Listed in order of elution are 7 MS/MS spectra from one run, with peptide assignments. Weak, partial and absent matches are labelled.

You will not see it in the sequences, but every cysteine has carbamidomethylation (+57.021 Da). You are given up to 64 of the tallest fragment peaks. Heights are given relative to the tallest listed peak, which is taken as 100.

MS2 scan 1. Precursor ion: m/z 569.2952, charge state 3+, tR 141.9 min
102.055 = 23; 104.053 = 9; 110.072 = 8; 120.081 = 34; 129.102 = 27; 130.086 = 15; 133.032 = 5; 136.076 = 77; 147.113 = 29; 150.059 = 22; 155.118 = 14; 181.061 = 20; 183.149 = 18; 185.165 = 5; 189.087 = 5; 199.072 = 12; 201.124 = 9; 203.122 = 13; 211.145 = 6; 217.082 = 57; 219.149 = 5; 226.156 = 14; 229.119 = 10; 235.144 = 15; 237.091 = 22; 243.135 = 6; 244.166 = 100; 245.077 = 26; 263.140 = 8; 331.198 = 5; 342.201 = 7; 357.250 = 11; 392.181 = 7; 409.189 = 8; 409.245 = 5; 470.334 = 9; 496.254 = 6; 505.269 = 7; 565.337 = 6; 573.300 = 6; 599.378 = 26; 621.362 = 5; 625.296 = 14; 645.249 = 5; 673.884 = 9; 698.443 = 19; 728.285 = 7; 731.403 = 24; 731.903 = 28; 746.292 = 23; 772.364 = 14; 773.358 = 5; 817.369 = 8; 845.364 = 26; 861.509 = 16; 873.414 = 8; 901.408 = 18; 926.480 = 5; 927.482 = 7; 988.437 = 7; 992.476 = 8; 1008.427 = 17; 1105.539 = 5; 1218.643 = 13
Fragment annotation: 147.113 y1 +K, 244.166 y2 +P, 357.250 y3 +L, 470.334 y4 +L, 599.378 y5 +E, 698.443 y6 +V, 861.509 y7 +Y, 673.884 y11(2+), 731.403 y12(2+) +D, 245.077 b2 +DE, 645.249 b5 +DER, 746.292 b6 +T, 845.364 b7 +V, 1008.427 b8 +Y, 129.102 y1-18, 130.086 y1-17, 226.156 y2-18, 728.285 b6-18, 217.082 a2, 817.369 a7, 183.149 int(LP-28), 201.124 int(TV), 211.145 int(LP), 229.119 int(VE), 235.144 int(VY-28), 243.135 int(EL), 263.140 int(VY), 342.201 int(VEL), 392.181 int(YVE), 505.269 int(YVEL), 102.055 immonium E, 136.076 immonium Y, 731.903 y12(2+) iso1
ID: DEDERTVYVELLPK
Confidence in the match: 99%
Theoretical neutral mass: 1704.8570 Da | Bond coverage: 11 of 13 | Protein match: La-related protein 7 (LARP7, Q4G0J3) | Taxon: Homo sapiens

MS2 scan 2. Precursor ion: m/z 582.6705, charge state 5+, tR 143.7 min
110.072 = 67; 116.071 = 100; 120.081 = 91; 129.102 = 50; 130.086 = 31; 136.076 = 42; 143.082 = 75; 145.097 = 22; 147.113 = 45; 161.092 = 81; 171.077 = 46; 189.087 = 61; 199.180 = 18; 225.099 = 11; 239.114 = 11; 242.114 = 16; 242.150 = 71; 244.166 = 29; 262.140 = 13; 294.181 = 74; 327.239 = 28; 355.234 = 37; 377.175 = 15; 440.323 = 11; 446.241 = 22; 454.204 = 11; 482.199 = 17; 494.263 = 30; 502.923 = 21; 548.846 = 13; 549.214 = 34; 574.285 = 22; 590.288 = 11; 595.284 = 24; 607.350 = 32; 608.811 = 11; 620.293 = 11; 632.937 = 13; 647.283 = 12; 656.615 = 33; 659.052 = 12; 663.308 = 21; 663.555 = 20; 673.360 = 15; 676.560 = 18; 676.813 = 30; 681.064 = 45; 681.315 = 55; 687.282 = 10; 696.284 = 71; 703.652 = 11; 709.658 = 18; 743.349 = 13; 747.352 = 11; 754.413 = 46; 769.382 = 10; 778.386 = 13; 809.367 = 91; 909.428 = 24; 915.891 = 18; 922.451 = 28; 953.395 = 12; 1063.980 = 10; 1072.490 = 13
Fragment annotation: 147.113 y1 +K, 294.181 y2 +F, 494.263 y4 +AE, 607.350 y5 +I, 754.413 y6 +F, 446.241 y7(2+) +H, 502.923 y12(3+), 590.288 y14(3+) +FD, 1063.980 y18(2+), 709.658 y18(3+), 747.352 y19(3+) +L, 189.087 b2 +ST, 129.102 y1-18, 130.086 y1-17, 171.077 b2-18, 242.114 b3-18, 161.092 a2, 110.072 immonium H, 120.081 immonium F
ID: STAGDTHLGGEDFDNRMVN(deam)HFIAEFK
Confidence in the match: 50%
Competing matches: STAGDTHLGGEDFDN(deam)RMVNHFIAEFK (40%); something unlisted (10%)
The doubt is over which residue is modified.
Protein match: Heat shock cognate 71 kDa protein (HSPA8, P11142) | Taxon: Homo sapiens

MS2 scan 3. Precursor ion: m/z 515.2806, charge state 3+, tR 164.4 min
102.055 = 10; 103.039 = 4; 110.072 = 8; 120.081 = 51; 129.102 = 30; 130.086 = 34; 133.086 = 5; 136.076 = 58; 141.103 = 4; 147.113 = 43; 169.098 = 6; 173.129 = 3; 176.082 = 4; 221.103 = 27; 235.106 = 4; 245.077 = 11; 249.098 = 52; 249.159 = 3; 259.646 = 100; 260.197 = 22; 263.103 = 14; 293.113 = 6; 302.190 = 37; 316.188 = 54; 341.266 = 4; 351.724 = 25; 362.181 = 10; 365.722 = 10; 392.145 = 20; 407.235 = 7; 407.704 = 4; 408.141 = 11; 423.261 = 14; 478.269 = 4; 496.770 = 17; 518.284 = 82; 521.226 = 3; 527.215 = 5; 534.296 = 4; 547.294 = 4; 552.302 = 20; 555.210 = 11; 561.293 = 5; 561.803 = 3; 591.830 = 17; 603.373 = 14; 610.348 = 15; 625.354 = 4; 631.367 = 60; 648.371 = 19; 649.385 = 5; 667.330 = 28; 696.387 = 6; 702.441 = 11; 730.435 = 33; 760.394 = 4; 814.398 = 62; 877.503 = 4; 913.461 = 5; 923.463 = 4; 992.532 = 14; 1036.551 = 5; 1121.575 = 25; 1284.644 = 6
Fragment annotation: 147.113 y1 +K, 260.197 y2 +L, 423.261 y3 +Y, 552.302 y4 +E, 667.330 y5 +D, 814.398 y6 +F, 407.704 y6(2+), 913.461 y7 +V, 591.830 y9(2+) +RL, 648.371 y10(2+) +L, 478.269 y11(3+) +H, 249.098 b2 +(pyro)-QH, 362.181 b3 +L, 518.284 b4 +R, 259.646 b4(2+), 631.367 b5 +L, 316.188 b5(2+), 730.435 b6 +V, 365.722 b6(2+), 877.503 b7 +F, 992.532 b8 +D, 496.770 b8(2+), 1121.575 b9 +E, 561.293 b9(2+), 1284.644 b10 +Y, 129.102 y1-18, 130.086 y1-17, 534.296 y4-18, 221.103 a2, 603.373 a5, 702.441 a6, 235.106 int(FD-28), 245.077 int(DE), 263.103 int(FD), 293.113 int(EY), 392.145 int(FDE), 408.141 int(DEY), 521.226 int(DEYL), 555.210 int(FDEY), 102.055 immonium E, 110.072 immonium H, 120.081 immonium F, 136.076 immonium Y
ID: (pyro)-QHLRLVFDEYLK
Confidence in the match: 99%
Theoretical neutral mass: 1542.8195 Da | Bond coverage: 11 of 11 | Protein match: Annexin A6 (ANXA6, P08133) | Taxon: Homo sapiens

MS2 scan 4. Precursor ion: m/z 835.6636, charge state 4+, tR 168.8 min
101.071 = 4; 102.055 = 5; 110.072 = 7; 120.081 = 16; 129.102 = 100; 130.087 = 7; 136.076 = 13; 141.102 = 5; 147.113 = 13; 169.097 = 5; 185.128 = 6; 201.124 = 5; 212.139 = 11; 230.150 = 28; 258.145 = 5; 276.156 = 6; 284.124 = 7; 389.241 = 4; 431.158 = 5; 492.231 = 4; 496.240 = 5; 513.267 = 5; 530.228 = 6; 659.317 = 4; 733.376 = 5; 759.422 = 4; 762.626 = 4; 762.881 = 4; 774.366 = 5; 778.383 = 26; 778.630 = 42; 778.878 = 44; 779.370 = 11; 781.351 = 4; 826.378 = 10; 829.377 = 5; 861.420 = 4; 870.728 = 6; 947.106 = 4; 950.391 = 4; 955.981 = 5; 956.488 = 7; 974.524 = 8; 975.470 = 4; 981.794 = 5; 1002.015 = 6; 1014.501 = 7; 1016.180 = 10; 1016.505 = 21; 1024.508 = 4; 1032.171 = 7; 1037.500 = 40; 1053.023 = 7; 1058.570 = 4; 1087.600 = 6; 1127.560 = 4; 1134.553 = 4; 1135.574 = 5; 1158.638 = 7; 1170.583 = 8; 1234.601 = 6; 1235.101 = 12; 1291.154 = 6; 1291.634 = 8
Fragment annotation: 147.113 y1 +K, 276.156 y2 +E, 389.241 y3 +L, 759.422 y6 +QEL, 955.981 y16(2+), 1024.508 y17(2+) +H, 1053.023 y18(2+) +G, 1134.553 y19(2+) +Y, 1234.601 y21(2+) +EA, 1291.154 y22(2+) +I, 1037.500 y27(3+), 778.383 y27(4+), 230.150 b2 +TK, 513.267 b5 +PAD, 496.240 b14(3+), 129.102 y1-18, 130.087 y1-17, 258.145 y2-18, 212.139 b2-18, 284.124 int(PAD), 431.158 int(PADM(ox)), 530.228 int(PADM(ox)V), 101.071 immonium Q, 102.055 immonium E, 110.072 immonium H, 120.081 immonium F, 136.076 immonium Y, 778.630 y27(4+) iso1, 778.878 y27(4+) iso2, 956.488 y16(2+) iso1, 1235.101 y21(2+) iso1
ID: TKPADM(ox)VIEAYGHGQRTFGENYVQELLEK
Confidence in the match: 90%
Theoretical neutral mass: 3338.6241 Da | Bond coverage: 13 of 28 | Protein match: Pyridoxal phosphate homeostasis protein (PLPBP, O94903) | Taxon: Homo sapiens

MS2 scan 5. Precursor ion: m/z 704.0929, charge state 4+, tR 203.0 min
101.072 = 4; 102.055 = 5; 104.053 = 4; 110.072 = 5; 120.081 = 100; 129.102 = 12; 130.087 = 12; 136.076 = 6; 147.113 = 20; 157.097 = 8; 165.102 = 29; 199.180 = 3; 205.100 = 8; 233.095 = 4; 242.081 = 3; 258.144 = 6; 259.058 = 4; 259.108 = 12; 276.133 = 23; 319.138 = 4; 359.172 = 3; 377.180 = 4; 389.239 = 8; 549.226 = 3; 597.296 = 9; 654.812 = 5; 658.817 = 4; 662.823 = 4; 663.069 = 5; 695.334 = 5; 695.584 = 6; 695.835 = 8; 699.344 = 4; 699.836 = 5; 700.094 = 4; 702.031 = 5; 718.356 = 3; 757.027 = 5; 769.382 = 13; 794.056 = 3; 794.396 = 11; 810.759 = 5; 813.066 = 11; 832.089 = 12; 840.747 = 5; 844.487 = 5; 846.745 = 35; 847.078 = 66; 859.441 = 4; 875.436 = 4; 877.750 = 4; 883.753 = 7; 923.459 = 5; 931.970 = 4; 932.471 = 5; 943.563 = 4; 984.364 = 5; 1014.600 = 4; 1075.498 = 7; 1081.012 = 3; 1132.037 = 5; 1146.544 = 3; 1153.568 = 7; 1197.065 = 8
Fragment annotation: 147.113 y1 +K, 389.239 y3 +LE, 597.296 y10(2+), 654.812 y11(2+) +D, 875.436 y15(2+), 931.970 y16(2+) +I, 702.031 y18(3+) +QI, 1153.568 y20(2+) +SD, 769.382 y20(3+), 813.066 y21(3+) +M, 276.133 b2 +FQ, 377.180 b3 +T, 846.745 b22(3+), 129.102 y1-18, 130.087 y1-17, 258.144 y2-18, 923.459 y16-17(2+), 259.108 b2-17, 359.172 b3-18, 1146.544 b20-18(2+), 699.836 precursor-17(4+), 205.100 int(TM-28), 233.095 int(TM), 101.072 immonium Q, 102.055 immonium E, 104.053 immonium M, 120.081 immonium F, 847.078 b22(3+) iso1, 932.471 y16(2+) iso1
ID: FQTMSDQIIGRIDDMSSRIDDLEK
Confidence in the match: 90%
Theoretical neutral mass: 2812.3371 Da | Bond coverage: 11 of 23 | Protein match: Heat shock factor-binding protein 1 (HSBP1, O75506) | Taxon: Homo sapiens

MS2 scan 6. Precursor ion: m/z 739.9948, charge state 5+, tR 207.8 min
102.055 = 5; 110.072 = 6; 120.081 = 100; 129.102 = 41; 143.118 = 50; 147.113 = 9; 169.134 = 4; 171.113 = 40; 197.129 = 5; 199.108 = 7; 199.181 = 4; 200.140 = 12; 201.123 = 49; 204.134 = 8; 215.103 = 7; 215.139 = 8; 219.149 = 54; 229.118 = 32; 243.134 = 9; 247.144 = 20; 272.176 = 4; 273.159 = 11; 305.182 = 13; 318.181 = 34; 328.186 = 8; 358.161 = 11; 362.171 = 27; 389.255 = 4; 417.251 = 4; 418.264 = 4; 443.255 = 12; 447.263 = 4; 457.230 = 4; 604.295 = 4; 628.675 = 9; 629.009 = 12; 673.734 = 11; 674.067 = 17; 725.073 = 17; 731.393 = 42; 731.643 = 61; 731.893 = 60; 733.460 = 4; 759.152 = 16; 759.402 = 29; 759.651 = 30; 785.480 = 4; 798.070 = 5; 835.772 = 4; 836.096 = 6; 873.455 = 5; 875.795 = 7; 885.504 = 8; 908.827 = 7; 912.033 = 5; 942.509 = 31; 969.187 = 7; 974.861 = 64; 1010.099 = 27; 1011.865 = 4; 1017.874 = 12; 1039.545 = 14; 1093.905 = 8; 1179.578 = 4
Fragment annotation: 147.113 y1 +K, 204.134 y2 +G, 305.182 y3 +T, 418.264 y4 +I, 885.504 y8, 443.255 y8(2+), 942.509 y16(2+), 628.675 y16(3+), 875.795 y22(3+), 908.827 y23(3+) +V, 974.861 y25(3+) +PT, 1017.874 y26(3+) +E, 1093.905 y28(3+) +DL, 171.113 b2 +AV, 318.181 b3 +F, 417.251 b4 +V, 129.102 y1-18, 201.123 y4-17(2+), 143.118 a2, 389.255 a4, 197.129 int(IT-18), 199.108 int(PT), 215.103 int(VD), 215.139 int(IT), 219.149 int(VF-28), 229.118 int(DL), 243.134 int(LE), 247.144 int(VF), 328.186 int(VDL), 358.161 int(DLE), 362.171 int(FVD), 457.230 int(VDLE), 102.055 immonium E, 110.072 immonium H, 120.081 immonium F, 629.009 y16(3+) iso1
ID: AVFVDLEPTVIDEIRN(deam)GPYRQLFHPEQLITGK
Confidence in the match: 90%
Theoretical neutral mass: 3694.9359 Da | Bond coverage: 13 of 31 | Protein match: Tubulin alpha-4A chain (TUBA4A, P68366) | Taxon: Homo sapiens

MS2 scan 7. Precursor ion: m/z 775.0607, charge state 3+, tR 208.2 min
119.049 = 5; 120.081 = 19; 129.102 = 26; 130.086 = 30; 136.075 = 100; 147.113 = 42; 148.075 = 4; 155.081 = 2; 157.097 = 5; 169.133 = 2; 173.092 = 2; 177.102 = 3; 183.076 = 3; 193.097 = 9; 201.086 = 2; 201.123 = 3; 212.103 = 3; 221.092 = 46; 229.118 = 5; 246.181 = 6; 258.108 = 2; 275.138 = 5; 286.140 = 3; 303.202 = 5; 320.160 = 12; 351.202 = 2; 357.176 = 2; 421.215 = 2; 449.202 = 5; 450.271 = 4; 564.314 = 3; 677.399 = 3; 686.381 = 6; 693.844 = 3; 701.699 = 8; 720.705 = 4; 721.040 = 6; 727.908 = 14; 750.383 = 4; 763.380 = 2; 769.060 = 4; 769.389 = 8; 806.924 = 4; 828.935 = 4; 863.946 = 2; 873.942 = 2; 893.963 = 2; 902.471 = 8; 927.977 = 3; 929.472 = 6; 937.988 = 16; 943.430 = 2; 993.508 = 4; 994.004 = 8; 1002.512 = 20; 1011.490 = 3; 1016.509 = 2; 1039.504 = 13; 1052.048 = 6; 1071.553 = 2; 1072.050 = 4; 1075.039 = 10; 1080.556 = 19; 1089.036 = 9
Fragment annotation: 147.113 y1 +K, 246.181 y2 +V, 303.202 y3 +G, 450.271 y4 +F, 727.908 y12(2+), 828.935 y14(2+) +SD, 902.471 y15(2+) +F, 937.988 y16(2+) +A, 1002.512 y17(2+) +E, 1052.048 y18(2+) +V, 701.699 y18(3+), 1080.556 y19(2+) +G, 720.705 y19(3+), 221.092 b2 +YG, 320.160 b3 +V, 449.202 b4 +E, 1039.504 b18(2+), 1089.036 b19(2+) +V, 129.102 y1-18, 130.086 y1-17, 893.963 y15-17(2+), 929.472 y16-17(2+), 993.508 y17-18(2+), 994.004 y17-17(2+), 1071.553 y19-18(2+), 1072.050 y19-17(2+), 193.097 a2, 769.060 precursor-18(3+), 769.389 precursor-17(3+), 157.097 int(GV), 173.092 int(EA-28), 183.076 int(EA-18), 201.086 int(EA), 201.123 int(SL), 229.118 int(VE), 286.140 int(GVE), 357.176 int(GVEA), 120.081 immonium F, 136.075 immonium Y, 721.040 y19(3+) iso1
ID: YGVEAFSDSLRRELSYFGVK
Confidence in the match: 99%
Theoretical neutral mass: 2322.1644 Da | Bond coverage: 11 of 19 | Protein match: Retinol dehydrogenase 16 (RDH16, O75452) | Taxon: Homo sapiens

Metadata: Sample: Homo sapiens. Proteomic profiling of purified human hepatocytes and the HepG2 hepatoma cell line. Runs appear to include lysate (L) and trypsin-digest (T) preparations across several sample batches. Conditions of this sample: method: Q Exactive, LC-MS/MS. Proteolytic enzyme: trypsin. Fragmentation mode: HCD.